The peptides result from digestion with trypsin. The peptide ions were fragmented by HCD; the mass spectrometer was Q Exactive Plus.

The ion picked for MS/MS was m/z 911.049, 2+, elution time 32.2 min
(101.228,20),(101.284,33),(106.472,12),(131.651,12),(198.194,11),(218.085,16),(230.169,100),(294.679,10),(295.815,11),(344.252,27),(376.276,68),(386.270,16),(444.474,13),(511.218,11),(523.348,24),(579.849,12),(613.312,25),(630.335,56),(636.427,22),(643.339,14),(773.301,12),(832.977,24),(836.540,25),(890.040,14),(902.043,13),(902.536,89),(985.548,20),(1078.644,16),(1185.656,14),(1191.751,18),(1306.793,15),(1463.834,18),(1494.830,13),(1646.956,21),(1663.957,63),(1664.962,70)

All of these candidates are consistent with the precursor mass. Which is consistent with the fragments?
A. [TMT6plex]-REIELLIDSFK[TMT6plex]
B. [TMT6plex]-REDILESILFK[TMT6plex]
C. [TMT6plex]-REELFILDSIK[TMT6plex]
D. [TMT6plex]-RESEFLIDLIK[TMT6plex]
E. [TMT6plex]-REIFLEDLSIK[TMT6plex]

Answer B: [TMT6plex]-REDILESILFK[TMT6plex]. The b and y ions that match come to 4 for A, 10 for B, 3 for C, 3 for D and 3 for E.

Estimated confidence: very strong
Fragment matches:
  230.17 tag ion
  902.54 precursor-NH3++
  376.28 y1
  630.34 b3
  613.31 b3-NH3
  836.54 y5
  523.35 y2
  636.43 y3
  985.55 b6
  1191.75 y8
  386.27 b1
  1306.79 y9
  1185.66 b8
  902.04 precursor-H2O++